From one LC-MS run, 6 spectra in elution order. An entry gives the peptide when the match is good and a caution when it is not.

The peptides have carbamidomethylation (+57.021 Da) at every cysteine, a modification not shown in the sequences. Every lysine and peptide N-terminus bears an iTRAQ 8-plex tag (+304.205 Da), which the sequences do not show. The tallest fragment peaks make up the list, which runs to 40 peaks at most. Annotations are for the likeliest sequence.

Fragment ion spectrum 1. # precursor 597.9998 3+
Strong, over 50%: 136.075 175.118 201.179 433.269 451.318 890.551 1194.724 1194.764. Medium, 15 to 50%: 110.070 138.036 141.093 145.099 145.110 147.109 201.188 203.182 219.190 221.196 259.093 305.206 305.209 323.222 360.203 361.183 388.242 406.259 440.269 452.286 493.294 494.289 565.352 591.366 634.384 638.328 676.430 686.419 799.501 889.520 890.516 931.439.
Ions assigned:
- 175.118: y1 +R
- 361.183: y3 +GE
- 433.269: b1 +Q
- 686.419: b4 +PGV
- 799.501: b5 +L
- 136.075: immonium Y
Ranked matches: {"QPGVLIQVYEGER": "55%", "another sequence or form": "45%"}
Measured neutral mass: 1790.978 Da

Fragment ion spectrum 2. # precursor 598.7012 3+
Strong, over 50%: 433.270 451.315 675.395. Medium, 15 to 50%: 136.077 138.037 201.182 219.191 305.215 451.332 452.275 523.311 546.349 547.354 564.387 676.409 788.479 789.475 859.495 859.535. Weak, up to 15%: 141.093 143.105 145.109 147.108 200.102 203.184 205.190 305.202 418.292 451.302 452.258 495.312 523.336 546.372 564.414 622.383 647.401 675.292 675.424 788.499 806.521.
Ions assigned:
- 451.315: y1 +K
- 806.521: y4 +ELI
- 433.270: b1 +Q
- 546.349: b2 +I
- 675.395: b3 +E
- 788.479: b4 +I
- 859.535: b5 +A
- 647.401: a3
- 547.354: b2 M+1
Ranked matches: {"QIEIAQELIK via the M+1 peak": "90%", "QIEIAQ[Deamidated]ELIK": "5%"}
The extra dalton could be deamidation or an isotope peak.
Theoretical neutral mass: 1792.0920 Da
Explained intensity: 38%
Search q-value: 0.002
Measured neutral mass: 1793.082 Da (M+1 peak)

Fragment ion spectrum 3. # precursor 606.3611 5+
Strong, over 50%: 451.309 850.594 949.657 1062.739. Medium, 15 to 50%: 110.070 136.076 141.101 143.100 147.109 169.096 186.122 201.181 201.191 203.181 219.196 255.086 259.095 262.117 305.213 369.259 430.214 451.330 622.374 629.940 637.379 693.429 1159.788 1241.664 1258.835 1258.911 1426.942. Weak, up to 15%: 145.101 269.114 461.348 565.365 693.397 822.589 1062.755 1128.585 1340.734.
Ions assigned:
- 565.365: y2 +NK
- 622.374: y3 +G
- 693.429: y4 +A
- 1128.585: y9
- 1241.664: y10 +I
- 1340.734: y11 +V
- 369.259: b1^2 +K
- 850.594: b2 +L
- 949.657: b3 +V
- 1062.755: b4 +L
- 1159.788: b5 +P
- 629.940: b6^2 +V
- 1426.942: b8 +PA
- 822.589: a2
- 110.070: immonium H
- 305.213: tag ion
Ranked matches: {"KLVLPVPAFNVIN[Ammonia-loss]GGSHAGNK": "60%", "KLVLPVPAFN[Ammonia-loss]VINGGSHAGNK": "5%", "another sequence or form": "35%"}
These differ only in where the modification sits.
Measured neutral mass: 3026.769 Da

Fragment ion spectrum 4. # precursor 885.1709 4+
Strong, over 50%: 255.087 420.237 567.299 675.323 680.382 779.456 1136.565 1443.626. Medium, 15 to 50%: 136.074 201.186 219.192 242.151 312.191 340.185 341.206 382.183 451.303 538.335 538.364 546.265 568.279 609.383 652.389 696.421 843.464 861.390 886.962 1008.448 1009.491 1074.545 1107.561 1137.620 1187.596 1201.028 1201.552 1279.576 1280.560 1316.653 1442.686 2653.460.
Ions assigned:
- 546.265: y4
- 675.323: y5 +E
- 861.390: y7 +AD
- 1008.448: y8 +F
- 1279.576: y11 +GDV
- 420.237: b1 +D
- 567.299: b2 +F
- 680.382: b3 +L
- 779.456: b4 +V
- 1136.565: b8
- 382.183: y3-NH3
- 1316.653: b10-H2O
- 652.389: a3
- 136.074: immonium Y
Ranked matches: {"DFLVQGGDPTGTGTGGESIYGDVFADEFHSR via the M+2 peak": "90%"}
Theoretical neutral mass: 3534.6482 Da
Explained intensity: 48%
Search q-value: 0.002
Measured neutral mass: 3536.654 Da (M+2 peak)

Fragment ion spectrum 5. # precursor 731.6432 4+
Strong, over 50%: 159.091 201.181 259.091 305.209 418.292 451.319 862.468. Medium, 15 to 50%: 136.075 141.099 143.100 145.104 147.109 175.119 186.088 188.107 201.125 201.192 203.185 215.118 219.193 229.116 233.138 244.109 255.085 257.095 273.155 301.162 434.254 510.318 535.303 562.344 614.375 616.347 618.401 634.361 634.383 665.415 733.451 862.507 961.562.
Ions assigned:
- 451.319: y1 +K
- 665.415: y3 +N[Deamidated]V
- 434.254: b1 +E
- 535.303: b2 +T
- 634.361: b3 +V
- 733.451: b4 +V
- 862.468: b5 +E
- 961.562: b6 +V
- 616.347: y9-H2O^2
- 159.091: immonium W
Ranked matches: {"ETVVEVPNVSWEDIGGLEN[Deamidated]VK via the M+1 peak": "70%", "ETVVEVPN[Deamidated]VSWEDIGGLENVK via the M+1 peak": "5%", "another sequence or form": "25%"}
Measured neutral mass: 2922.544 Da (M+1 peak)

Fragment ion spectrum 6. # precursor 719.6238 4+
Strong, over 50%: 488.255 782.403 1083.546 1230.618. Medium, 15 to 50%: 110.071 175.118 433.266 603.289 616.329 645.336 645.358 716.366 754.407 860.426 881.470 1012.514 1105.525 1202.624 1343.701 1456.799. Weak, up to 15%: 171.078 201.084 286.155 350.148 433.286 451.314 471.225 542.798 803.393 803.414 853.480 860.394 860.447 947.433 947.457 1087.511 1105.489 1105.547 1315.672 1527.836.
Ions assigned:
- 175.118: y1 +R
- 488.255: y4 +GQQ
- 603.289: y5 +D
- 716.366: y6 +L
- 803.393: y7 +S
- 860.426: y8 +G
- 947.457: y9 +S
- 1105.525: y11 +GT
- 433.266: b1 +Q
- 645.358: b3 +PD
- 782.403: b4 +H
- 881.470: b5 +V
- 1012.514: b6 +M
- 1083.546: b7 +A
- 1230.618: b8 +F
- 1343.701: b9 +L
- 1456.799: b10 +L
- 1527.836: b11 +A
- 286.155: y2-NH3
- 471.225: y4-NH3
- 1087.511: y11-H2O
- 754.407: a4
- 853.480: a5
- 1202.624: a8
- 201.084: internal AE
- 110.071: immonium H
Ranked matches: {"QPDHVMAFLLAELGTSGSLDGQQR via the M+1 peak": "99%"}
Theoretical neutral mass: 2873.4648 Da
Explained intensity: 84%
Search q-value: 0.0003
Measured neutral mass: 2874.466 Da (M+1 peak)

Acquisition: The sample analysed here came from Arachis hypogaea. The protein sample was treated with trypsin for digestion. For these measurements the instrument was TripleTOF 5600.